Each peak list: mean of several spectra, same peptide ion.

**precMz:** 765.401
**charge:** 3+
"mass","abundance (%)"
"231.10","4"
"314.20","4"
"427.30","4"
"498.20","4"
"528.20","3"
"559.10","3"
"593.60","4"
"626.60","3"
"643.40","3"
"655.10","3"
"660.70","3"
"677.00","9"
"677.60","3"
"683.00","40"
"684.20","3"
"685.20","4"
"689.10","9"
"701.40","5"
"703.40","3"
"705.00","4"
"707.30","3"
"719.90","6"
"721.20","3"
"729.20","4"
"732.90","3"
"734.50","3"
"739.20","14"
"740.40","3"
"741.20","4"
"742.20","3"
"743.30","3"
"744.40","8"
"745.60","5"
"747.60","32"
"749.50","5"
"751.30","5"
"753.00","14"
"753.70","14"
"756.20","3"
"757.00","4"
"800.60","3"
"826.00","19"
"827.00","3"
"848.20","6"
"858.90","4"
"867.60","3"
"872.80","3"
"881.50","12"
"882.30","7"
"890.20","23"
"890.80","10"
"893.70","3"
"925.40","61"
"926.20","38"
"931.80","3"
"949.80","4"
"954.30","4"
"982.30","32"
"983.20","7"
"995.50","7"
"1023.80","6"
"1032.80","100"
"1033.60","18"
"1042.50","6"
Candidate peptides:
1) TETIAQLEQIIEELHEELR (prob. 99%)
Modifications: none
Share of listed intensity explained: 48%
From protein: Kinesin-like motor protein 9 (klp9, Q1MTQ7)
Order taken from the database: T1-E2, I4-A5, L7-E8, Q9-E12, E13-R19
Assigned peaks:
1032.80 y17^2+
925.40 y7
683.00 y5 or y17-H2O^3+
982.30 y16^2+
890.20 y14^2+
826.00 y13^2+
739.20 b7-H2O
689.10 y17^3+
705.00 y11^2+
231.10 b2

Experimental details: Source organism: Schizosaccharomyces pombe. Precursor fragmentation: CID. Low-resolution MS/MS; allow 0.5 m/z on fragment masses.